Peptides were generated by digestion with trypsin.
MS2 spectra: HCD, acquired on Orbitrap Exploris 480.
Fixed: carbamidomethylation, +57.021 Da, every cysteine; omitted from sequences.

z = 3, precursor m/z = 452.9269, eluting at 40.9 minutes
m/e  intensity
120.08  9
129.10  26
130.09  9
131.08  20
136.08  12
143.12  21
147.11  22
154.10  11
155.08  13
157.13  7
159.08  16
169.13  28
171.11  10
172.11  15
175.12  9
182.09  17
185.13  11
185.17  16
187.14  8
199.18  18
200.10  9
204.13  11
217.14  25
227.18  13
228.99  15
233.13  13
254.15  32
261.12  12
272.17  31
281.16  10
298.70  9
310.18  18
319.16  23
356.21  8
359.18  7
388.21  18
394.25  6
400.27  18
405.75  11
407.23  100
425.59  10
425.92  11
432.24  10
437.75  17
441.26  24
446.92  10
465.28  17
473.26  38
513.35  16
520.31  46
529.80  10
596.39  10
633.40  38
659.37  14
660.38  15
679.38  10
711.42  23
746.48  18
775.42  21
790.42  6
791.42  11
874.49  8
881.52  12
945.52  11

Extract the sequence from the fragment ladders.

Precursor (3+) at m/z 452.9269: neutral mass 1355.759 Da.

The y ions, taken from the C-terminus, build up from water plus a proton (19.018):
y1 175.12: +156.10 = R
y2 272.17: +97.05 = P
y3 400.27: +128.10 = K
y4 513.35: +113.08 = L/I
y5 660.38: +147.03 = M(+15.99)
y6 775.42: +115.04 = D
y7 874.49: +99.07 = V
y8 945.52: +71.03 = A
End of the y ladder to MH+: 411.25 = an unresolved gap

That gives [411.25 Da]AVDM(ox)LKPR; these steps do not settle the rest. L is written for L/I.

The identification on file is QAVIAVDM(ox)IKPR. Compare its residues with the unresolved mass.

411.25: QAVI, 411.248 by calculation
The whole peptide comes to 1355.760 Da, against 1355.759 measured.

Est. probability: 0.99
Identified fragments:
a2 172.11
y1 175.12
b2-H2O 182.09
b2 200.10
y2 272.17
b3-H2O 281.16
y6-CH4SO++ 356.21
y6++ 388.21
b4-H2O 394.25
y3 400.27
y7-CH4SO++ 405.75
y7++ 437.75
y8-CH4SO++ 441.26
p-H2O+++ 446.92
b5-H2O 465.28
y8++ 473.26
y4 513.35
y9++ 529.80
y5-CH4SO 596.39
y5 660.38
b7-H2O 679.38
y6-CH4SO 711.42
y6 775.42
y7 874.49
y8-CH4SO 881.52
y8 945.52